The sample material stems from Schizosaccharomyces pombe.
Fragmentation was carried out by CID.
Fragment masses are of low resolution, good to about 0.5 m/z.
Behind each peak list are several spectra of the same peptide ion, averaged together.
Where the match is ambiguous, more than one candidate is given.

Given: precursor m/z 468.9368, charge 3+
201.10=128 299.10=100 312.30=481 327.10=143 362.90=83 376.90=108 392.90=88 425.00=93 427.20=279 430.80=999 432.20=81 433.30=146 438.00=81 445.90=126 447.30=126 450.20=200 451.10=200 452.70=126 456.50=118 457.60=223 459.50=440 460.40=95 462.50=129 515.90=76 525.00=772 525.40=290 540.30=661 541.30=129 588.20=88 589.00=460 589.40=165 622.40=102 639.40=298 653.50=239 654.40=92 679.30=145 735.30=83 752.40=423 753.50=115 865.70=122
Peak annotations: 201.10 -> a2, 312.30 -> y2, 376.90 -> b7(2+), 427.20 -> y3, 430.80 -> y11(3+), 433.30 -> b8(2+), 515.90 -> y9-18(2+), 525.00 -> y9(2+), 525.40 -> b5, 540.30 -> y4, 541.30 -> y4+i, 589.00 -> y10(2+), 639.40 -> b6, 653.50 -> y5, 654.40 -> y5+i, 752.40 -> b7, 753.50 -> b7+i, 865.70 -> b8
Suggested sequence: DIKPANILLDHR
Assignment confidence: firm, 99%
PTMs: none | Molecular formula: C62H105N19O18 | Share of listed intensity explained: 66% | Source protein: MAP kinase kinase kinase wis4 (wis4, O14299) | Protein's organism: Schizosaccharomyces pombe